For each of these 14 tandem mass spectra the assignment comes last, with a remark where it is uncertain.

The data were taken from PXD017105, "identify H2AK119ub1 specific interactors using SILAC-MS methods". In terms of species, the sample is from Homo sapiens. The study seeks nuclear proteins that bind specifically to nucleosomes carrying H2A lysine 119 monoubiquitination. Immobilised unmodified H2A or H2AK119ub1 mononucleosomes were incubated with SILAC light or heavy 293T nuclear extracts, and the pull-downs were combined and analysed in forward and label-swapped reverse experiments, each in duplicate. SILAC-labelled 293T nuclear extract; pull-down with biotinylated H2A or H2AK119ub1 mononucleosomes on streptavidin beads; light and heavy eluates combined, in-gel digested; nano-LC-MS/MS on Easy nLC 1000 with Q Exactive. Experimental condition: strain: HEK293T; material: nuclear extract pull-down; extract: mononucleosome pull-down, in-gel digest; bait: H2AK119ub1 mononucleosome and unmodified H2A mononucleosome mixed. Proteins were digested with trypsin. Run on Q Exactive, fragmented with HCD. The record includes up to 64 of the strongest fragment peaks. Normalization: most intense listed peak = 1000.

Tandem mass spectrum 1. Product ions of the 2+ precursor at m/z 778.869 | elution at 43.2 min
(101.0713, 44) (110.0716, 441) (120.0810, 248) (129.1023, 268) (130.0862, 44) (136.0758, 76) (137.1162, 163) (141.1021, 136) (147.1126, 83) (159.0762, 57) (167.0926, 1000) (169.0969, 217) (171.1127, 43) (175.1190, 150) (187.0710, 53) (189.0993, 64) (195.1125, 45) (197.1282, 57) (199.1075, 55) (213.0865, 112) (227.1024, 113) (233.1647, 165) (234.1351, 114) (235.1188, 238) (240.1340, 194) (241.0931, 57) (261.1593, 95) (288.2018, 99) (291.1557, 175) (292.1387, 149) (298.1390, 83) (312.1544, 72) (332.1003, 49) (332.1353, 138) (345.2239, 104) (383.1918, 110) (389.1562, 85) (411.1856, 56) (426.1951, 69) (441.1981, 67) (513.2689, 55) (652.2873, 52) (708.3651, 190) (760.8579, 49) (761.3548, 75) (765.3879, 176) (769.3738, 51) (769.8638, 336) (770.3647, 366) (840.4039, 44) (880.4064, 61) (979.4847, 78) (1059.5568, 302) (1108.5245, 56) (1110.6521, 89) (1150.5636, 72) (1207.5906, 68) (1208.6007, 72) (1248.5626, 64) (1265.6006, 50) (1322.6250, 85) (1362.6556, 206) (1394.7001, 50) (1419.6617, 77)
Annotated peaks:
mz,ion
175.12,y1
288.20,y2
708.37,y5
765.39,y6
383.19,y6++
880.41,y7
979.48,y8
1108.52,y9
1207.59,y10
1322.63,y11
1419.66,y12
235.12,b2
332.14,b3-H2O
769.86,p-H2O++
770.36,p-NH3++
312.15,internal-PDV
441.20,internal-PDVE
110.07,imm(H)
120.08,imm(F)
1208.60,y10 iso1
Peptide: HPDVEVDGFSE(+57.02)LR, about even, 60%; HPDVEVD(+57.02)GFSELR, less likely, 10%

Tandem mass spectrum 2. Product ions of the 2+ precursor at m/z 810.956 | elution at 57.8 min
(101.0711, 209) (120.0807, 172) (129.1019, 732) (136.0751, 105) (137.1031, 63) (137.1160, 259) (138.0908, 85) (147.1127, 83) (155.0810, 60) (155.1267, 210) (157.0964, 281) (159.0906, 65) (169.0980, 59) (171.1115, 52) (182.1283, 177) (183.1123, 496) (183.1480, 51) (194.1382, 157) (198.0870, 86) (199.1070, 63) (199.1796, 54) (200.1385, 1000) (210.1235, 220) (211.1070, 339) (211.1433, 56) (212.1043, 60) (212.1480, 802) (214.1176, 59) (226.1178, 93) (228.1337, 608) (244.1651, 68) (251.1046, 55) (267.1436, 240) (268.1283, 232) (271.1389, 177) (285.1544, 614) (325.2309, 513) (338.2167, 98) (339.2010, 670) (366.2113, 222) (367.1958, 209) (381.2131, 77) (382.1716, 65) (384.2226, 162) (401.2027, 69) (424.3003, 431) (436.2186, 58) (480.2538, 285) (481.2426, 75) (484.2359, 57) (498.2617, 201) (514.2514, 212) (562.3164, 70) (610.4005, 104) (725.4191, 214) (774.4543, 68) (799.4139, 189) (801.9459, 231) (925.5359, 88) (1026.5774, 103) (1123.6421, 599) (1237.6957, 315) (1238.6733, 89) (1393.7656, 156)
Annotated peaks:
mz,ion
155.13,y1
212.15,y2
325.23,y3
424.30,y4
610.40,y6
725.42,y7
925.54,y9
1026.58,y10
1123.64,y11
562.32,y11++
1237.70,y12
1393.77,y14
228.13,b2
285.15,b3
384.22,b4
498.26,b5
137.12,y1-H2O
194.14,y2-H2O
210.12,b2-H2O
211.11,b2-NH3
267.14,b3-H2O
268.13,b3-NH3
366.21,b4-H2O
367.20,b4-NH3
480.25,b5-H2O
481.24,b5-NH3
101.07,a1
200.14,a2
801.95,p-H2O++
129.10,internal-VG-CO
157.10,internal-VG
171.11,internal-IG
199.11,internal-PT
212.10,internal-NP
214.12,internal-VN
271.14,internal-GVN
401.20,internal-DSVV
514.25,internal-PTSID
Peptide: QVGVNPTSIDSVVIGK(+8.01), almost certain, 99%
Calculated monoisotopic mass: 1619.8974 Da | Protein's organism: Homo sapiens | Order not shown by the fragments: Q1-V2, S8-I9, S11-V12

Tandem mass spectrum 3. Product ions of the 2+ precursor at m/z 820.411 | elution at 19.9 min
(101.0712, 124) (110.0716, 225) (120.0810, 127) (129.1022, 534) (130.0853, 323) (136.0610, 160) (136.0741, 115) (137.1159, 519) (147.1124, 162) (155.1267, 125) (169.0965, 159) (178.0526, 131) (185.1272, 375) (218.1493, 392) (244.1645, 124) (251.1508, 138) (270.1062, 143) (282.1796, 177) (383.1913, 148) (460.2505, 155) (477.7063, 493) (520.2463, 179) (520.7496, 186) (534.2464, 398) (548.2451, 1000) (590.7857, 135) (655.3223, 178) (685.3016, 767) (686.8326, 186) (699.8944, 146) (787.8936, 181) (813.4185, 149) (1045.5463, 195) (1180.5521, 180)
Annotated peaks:
mz,ion
147.11,y1
218.15,y2
460.25,y4
548.25,b4
685.30,b5
477.71,b7++
534.25,b8++
590.79,b9++
129.10,y1-H2O
130.09,y1-NH3
520.25,a4
270.11,internal-PD(+57.02)
383.19,internal-PD(+57.02)L
101.07,imm(Q)
110.07,imm(H)
120.08,imm(F)
Peptide: FREDHPD(+57.02)LIQNAK, more likely than not, 70%

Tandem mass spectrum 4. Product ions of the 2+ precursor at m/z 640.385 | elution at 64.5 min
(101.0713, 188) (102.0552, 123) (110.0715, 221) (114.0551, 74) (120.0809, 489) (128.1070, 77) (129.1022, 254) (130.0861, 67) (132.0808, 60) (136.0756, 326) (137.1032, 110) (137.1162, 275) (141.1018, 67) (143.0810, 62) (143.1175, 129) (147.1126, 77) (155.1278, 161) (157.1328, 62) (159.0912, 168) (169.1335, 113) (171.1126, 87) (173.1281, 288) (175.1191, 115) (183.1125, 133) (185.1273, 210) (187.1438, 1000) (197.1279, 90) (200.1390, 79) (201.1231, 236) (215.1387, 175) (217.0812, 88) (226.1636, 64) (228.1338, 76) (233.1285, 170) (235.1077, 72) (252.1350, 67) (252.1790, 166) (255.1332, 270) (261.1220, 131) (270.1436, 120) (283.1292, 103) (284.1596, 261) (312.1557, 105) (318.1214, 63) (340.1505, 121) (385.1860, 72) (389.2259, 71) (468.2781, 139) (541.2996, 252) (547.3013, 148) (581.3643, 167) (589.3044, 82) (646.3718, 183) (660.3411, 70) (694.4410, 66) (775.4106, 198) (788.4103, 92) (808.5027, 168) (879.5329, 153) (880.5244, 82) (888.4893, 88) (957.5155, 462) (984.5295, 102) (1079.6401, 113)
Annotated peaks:
mz,ion
185.13,y1
468.28,y4
581.36,y5
694.44,y6
808.50,y7
879.53,y8
1079.64,y10
201.12,b2
183.11,b2-H2O
270.14,b3-H2O
173.13,a2
Peptide: VTSLANLISPVR(+10.01), almost certain, 99%
Calculated monoisotopic mass: 1278.7535 Da | Protein's organism: Homo sapiens | Order not shown by the fragments: V1-T2, S3-L4, S9-V11

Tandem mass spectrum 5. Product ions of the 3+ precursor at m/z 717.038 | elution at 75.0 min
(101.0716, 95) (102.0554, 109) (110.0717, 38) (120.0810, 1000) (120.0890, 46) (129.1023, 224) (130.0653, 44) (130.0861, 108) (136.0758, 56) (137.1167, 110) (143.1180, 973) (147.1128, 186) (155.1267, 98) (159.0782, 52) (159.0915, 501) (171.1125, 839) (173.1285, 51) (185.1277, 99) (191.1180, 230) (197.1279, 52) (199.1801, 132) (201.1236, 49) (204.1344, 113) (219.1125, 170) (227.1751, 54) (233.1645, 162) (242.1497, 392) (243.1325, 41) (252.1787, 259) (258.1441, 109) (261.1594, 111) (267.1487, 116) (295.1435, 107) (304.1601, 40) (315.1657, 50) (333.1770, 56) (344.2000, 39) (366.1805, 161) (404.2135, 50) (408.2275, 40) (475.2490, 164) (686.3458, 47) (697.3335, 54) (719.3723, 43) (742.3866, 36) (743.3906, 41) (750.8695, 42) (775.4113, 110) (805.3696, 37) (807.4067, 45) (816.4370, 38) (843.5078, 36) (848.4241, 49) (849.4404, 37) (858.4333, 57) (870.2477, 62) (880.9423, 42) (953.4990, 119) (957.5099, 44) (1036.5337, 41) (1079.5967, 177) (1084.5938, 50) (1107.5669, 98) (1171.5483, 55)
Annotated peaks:
mz,ion
147.11,y1
333.18,y2
404.21,y3
475.25,y4
816.44,y7
953.50,y8
686.35,y12++
750.87,y13++
807.41,y14++
880.94,y15++
171.11,b2
242.15,b3
129.10,y1-H2O
130.09,y1-NH3
315.17,y2-H2O
1036.53,y9-CH4SO
775.41,y14-CH4SO++
143.12,a2
173.13,internal-SI-CO
185.13,internal-IA
191.12,internal-AF-CO
199.18,internal-II-CO
201.12,internal-SI
219.11,internal-AF
227.18,internal-II
233.16,internal-FL-CO
243.13,internal-LE
261.16,internal-FL
267.15,internal-FF-CO
295.14,internal-FF
366.18,internal-AFF
408.23,internal-FFL
102.06,imm(E)
110.07,imm(H)
120.08,imm(F)
Peptide: AVAFFLESIAM(+15.99)HDIIAAE(+57.02)K, more likely than not, 75%

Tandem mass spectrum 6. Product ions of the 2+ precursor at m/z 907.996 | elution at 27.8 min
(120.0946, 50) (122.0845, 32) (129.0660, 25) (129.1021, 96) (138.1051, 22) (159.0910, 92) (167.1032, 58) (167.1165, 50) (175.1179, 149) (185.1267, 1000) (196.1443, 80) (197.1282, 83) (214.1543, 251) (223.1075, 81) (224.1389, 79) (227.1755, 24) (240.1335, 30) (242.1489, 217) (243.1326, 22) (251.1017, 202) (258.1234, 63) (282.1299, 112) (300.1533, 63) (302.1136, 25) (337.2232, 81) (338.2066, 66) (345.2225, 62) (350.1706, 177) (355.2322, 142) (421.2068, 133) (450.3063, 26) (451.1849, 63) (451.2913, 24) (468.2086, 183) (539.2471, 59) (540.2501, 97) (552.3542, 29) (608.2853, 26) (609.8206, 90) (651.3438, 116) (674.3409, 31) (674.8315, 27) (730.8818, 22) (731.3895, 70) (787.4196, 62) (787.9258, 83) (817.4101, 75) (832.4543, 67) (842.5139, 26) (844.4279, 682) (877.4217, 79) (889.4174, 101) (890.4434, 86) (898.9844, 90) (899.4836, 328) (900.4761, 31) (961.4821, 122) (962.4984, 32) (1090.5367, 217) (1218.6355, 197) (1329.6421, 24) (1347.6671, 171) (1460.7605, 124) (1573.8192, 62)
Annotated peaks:
mz,ion
175.12,y1
832.45,y6
961.48,y7
1090.54,y8
1218.64,y9
609.82,y9++
1347.67,y10
674.34,y10++
1460.76,y11
730.88,y11++
1573.82,y12
787.42,y12++
242.15,b2
355.23,b3
1329.64,y10-H2O
224.14,b2-H2O
337.22,b3-H2O
338.21,b3-NH3
450.31,b4-H2O
451.29,b4-NH3
214.15,a2
898.98,p-H2O++
899.48,p-NH3++
787.93,y12++ iso1
Peptide: QIILEKEETEE(+57.02)LKR, less likely, 30%; QIILEKEETE(+57.02)ELKR, less likely, 30%; QIILEKEETEELK(+57.02)R, less likely, 15%

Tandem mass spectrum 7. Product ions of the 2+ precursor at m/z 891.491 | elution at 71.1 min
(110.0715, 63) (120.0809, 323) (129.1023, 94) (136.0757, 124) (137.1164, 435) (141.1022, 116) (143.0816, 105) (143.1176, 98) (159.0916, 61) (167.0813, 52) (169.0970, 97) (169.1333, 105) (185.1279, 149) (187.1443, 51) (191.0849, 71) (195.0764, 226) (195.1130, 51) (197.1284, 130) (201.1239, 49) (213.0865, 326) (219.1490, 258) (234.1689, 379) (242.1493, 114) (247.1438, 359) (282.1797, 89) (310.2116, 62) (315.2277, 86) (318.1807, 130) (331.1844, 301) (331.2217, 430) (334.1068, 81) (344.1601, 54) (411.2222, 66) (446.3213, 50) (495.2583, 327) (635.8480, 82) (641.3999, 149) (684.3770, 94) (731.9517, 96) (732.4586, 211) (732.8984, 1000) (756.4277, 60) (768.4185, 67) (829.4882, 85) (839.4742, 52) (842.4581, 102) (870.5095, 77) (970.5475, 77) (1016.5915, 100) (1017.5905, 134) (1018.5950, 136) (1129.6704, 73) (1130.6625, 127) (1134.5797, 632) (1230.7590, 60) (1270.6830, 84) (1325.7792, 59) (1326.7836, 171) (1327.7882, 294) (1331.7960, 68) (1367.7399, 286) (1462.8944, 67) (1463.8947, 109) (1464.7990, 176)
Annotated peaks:
mz,ion
185.13,y1
495.26,y3
1134.58,y9
1270.68,y10
635.85,y10++
1367.74,y11
684.38,y11++
1464.80,y12
732.90,y12++
768.42,y13++
247.14,b2
318.18,b3
219.15,a2
331.22,internal-PPK(+8.01)
120.08,imm(F)
136.08,imm(Y)
Peptide: VFAPPK(+8.01)PSNILDYFR(+10.01), almost certain, 99%
Calculated monoisotopic mass: 1780.9631 Da | Protein's organism: Homo sapiens | Order not shown by the fragments: V1-F2, P7-D12, Y13-F14

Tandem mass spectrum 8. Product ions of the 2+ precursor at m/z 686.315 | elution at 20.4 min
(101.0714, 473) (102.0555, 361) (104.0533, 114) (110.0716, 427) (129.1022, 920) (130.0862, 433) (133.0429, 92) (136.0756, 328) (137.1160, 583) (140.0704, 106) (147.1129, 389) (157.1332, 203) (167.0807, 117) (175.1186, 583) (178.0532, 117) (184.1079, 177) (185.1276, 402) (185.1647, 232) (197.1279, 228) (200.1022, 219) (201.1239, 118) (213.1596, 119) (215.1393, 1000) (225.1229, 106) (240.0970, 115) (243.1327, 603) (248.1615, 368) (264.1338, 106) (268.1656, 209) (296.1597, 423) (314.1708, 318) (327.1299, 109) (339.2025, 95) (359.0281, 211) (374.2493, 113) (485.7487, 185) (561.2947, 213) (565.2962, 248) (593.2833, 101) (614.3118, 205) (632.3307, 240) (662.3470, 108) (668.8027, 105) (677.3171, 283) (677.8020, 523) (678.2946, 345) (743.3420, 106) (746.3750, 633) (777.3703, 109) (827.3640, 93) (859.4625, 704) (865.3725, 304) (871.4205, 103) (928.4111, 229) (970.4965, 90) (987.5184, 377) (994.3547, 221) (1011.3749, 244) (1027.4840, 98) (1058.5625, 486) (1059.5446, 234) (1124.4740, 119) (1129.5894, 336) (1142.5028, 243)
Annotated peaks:
mz,ion
147.11,y1
248.16,y2
827.36,y7
928.41,y8
1027.48,y9
1142.50,y10
1011.37,b9
1124.47,b10
129.10,y1-H2O
130.09,y1-NH3
327.13,b3-H2O
994.35,b9-NH3
101.07,a1
677.32,p-H2O++
677.80,p-NH3++
102.06,imm(E)
Peptide: QTDVTGEEELTK + a sodium ion in place of a proton (+21.982 Da) (site open), highly likely, 90%
Protein's organism: Homo sapiens

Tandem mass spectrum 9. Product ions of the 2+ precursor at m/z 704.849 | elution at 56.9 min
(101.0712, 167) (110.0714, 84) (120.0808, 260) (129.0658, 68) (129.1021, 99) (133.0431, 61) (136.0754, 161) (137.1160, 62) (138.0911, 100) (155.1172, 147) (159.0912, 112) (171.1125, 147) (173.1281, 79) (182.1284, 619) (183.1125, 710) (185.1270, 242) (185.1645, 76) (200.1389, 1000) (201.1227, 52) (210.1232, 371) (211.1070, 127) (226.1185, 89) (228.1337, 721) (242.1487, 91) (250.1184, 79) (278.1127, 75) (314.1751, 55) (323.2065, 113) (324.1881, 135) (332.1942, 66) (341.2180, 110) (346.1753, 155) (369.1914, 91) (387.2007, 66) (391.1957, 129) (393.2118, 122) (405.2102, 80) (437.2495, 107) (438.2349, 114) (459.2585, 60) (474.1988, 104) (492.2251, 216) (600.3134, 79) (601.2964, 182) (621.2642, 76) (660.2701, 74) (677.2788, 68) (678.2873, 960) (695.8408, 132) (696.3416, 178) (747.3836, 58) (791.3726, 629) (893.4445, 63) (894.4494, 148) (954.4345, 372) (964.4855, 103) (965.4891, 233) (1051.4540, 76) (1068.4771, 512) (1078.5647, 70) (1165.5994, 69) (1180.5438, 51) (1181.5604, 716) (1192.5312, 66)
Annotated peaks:
mz,ion
185.13,y1
332.19,y2
492.23,y3
621.26,y4
678.29,y5
791.37,y6
954.43,y7
1068.48,y8
1181.56,y9
228.13,b2
341.22,b3
1051.45,y8-NH3
210.12,b2-H2O
211.11,b2-NH3
323.21,b3-H2O
324.19,b3-NH3
437.25,b4-H2O
438.23,b4-NH3
600.31,b5-H2O
601.30,b5-NH3
101.07,a1
200.14,a2
695.84,p-H2O++
171.11,internal-LG
250.12,internal-NY-CO
278.11,internal-NY
391.20,internal-LNY
120.08,imm(F)
133.04,imm(C(cam))
136.08,imm(Y)
696.34,p-H2O++ iso1
Peptide: QVLNYLGEC(+57.02)FR(+10.01), almost certain, 99%
Calculated monoisotopic mass: 1407.6844 Da | Protein's organism: Homo sapiens | Order not shown by the fragments: Q1-V2

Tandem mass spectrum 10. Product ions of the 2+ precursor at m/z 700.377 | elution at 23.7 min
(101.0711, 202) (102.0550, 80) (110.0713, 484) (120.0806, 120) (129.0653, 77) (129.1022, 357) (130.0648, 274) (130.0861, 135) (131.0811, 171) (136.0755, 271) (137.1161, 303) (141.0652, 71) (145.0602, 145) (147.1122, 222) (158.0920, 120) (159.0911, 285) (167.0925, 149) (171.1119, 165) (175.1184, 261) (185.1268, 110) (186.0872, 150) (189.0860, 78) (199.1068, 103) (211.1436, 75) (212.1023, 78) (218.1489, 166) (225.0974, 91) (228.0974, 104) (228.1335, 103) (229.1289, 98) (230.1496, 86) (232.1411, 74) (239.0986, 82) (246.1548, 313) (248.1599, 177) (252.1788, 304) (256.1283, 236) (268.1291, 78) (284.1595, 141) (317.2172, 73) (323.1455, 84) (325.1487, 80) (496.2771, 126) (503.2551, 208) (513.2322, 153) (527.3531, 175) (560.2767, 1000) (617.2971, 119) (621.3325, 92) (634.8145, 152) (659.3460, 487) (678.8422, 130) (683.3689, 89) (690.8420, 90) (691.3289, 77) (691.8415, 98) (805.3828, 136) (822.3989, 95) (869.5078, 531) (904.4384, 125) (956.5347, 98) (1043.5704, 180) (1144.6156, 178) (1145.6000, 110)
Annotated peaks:
mz,ion
147.11,y1
218.15,y2
317.22,y3
527.35,y5
869.51,y9
956.53,y10
1043.57,y11
1144.62,y12
621.33,y13++
256.13,b2
129.10,y1-H2O
130.09,y1-NH3
513.23,b5-H2O
131.08,a1
228.13,a2
Peptide: (+57.02)-TPTSSPASSPLVAK, more likely than not, 80%

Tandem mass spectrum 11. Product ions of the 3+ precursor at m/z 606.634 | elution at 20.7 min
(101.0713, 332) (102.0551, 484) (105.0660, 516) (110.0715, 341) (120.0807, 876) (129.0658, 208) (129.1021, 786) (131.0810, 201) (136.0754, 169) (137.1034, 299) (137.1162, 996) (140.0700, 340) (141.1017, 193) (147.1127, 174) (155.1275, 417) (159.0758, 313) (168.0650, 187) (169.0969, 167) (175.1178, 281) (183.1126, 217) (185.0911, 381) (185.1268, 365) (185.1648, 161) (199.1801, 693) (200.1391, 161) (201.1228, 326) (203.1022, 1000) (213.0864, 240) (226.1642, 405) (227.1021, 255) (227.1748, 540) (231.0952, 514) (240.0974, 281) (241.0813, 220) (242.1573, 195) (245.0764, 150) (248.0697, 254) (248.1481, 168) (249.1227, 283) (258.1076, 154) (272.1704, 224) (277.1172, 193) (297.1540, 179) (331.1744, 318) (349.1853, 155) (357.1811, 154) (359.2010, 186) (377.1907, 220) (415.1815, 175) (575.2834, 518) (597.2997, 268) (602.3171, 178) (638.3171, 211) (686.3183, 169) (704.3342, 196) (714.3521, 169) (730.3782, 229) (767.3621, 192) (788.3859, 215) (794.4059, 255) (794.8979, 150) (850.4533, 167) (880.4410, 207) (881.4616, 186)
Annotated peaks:
mz,ion
155.13,y1
226.16,y2
714.35,y6
850.45,y7
794.41,y13++
231.10,b2
137.12,y1-H2O
213.09,b2-H2O
203.10,a2
102.06,imm(E)
Peptide: TEEVDEEK(+8.01)K(+8.01)MVEEAK(+8.01), about even, 50%

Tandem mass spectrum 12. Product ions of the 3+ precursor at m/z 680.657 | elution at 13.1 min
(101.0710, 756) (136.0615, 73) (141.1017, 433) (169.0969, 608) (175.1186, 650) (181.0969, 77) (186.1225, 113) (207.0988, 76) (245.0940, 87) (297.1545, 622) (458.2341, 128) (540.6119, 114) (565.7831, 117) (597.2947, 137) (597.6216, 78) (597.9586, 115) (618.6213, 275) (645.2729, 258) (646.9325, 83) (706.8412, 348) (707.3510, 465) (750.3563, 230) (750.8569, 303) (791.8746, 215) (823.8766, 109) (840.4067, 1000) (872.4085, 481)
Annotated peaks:
mz,ion
175.12,y1
181.10,y3++
458.23,y4
706.84,y14++
750.36,y15++
823.88,y16++
872.41,y17++
169.10,b2
297.15,b3
791.87,b16++
840.41,b17++
141.10,a2
245.09,internal-PM(+15.99)
101.07,imm(Q)
750.86,y15++ iso1
Peptide: PAQPM(+15.99)SPGEATQSGARPADR, highly likely, 90%
Calculated monoisotopic mass: 2038.9491 Da | Protein's organism: Homo sapiens | Cleavage: one end was not made by the enzyme | Order not shown by the fragments: P1-A2, P7-R16, A18-D19

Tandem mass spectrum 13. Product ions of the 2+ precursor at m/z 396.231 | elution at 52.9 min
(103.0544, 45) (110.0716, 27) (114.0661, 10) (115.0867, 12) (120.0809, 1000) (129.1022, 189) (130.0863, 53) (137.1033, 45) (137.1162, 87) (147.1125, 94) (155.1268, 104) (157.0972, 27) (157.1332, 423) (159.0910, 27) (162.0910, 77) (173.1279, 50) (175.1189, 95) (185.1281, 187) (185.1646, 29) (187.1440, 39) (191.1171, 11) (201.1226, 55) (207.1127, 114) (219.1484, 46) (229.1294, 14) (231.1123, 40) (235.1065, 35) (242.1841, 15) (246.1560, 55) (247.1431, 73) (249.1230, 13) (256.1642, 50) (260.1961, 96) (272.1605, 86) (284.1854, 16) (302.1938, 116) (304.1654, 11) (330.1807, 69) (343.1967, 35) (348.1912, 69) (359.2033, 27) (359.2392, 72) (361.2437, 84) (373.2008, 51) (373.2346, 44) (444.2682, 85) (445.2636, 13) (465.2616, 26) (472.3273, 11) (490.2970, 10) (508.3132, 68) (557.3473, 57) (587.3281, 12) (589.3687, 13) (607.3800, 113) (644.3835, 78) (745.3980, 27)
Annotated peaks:
mz,ion
155.13,y1
302.19,y2
373.23,y3
444.27,y4
557.35,y5
644.38,y6
235.11,b2
348.19,b3
137.12,y1-H2O
284.19,y2-H2O
330.18,b3-H2O
207.11,a2
256.16,internal-LAA
272.16,internal-SLA
343.20,internal-SLAA
120.08,imm(F)
Peptide: FSLAAFK(+8.01), almost certain, 99%
Calculated monoisotopic mass: 790.4469 Da | Protein's organism: Homo sapiens | Order not shown by the fragments: none

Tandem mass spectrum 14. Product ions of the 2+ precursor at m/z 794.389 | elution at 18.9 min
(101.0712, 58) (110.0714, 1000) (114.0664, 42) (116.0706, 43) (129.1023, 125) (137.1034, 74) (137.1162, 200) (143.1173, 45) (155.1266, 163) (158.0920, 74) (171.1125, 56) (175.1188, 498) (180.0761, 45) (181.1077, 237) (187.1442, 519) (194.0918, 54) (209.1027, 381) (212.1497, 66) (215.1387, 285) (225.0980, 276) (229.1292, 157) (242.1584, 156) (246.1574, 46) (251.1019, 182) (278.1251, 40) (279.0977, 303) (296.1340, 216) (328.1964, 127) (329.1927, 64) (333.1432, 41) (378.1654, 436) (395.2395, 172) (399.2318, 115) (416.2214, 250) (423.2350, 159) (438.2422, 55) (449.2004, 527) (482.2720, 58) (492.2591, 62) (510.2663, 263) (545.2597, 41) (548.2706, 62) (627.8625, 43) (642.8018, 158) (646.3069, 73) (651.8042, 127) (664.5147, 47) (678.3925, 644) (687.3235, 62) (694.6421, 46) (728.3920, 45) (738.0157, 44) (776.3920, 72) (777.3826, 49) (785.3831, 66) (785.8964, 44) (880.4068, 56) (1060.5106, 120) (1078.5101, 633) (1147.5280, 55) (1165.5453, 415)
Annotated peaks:
mz,ion
155.13,y1
242.16,y2
329.19,y3
416.22,y4
545.26,y5
646.31,y6
880.41,y8
1078.51,y10
1165.55,y11
651.80,y12++
687.32,y13++
215.14,b2
423.24,b4
510.27,b5
137.12,y1-H2O
1060.51,y10-H2O
1147.53,y11-H2O
642.80,y12-H2O++
492.26,b5-H2O
777.38,b8-H2O
187.14,a2
395.24,a4
482.27,a5
785.38,p-H2O++
181.11,internal-AH-CO
209.10,internal-AH
225.10,internal-HS
278.13,internal-AHS-H2O
296.13,internal-AHS
378.17,internal-FTE
110.07,imm(H)
Peptide: TIAHSPTSFTESSSK(+8.01), almost certain, 99%
Calculated monoisotopic mass: 1586.7668 Da | Protein's organism: Homo sapiens | Order not shown by the fragments: T1-I2, P6-T7, S8-F9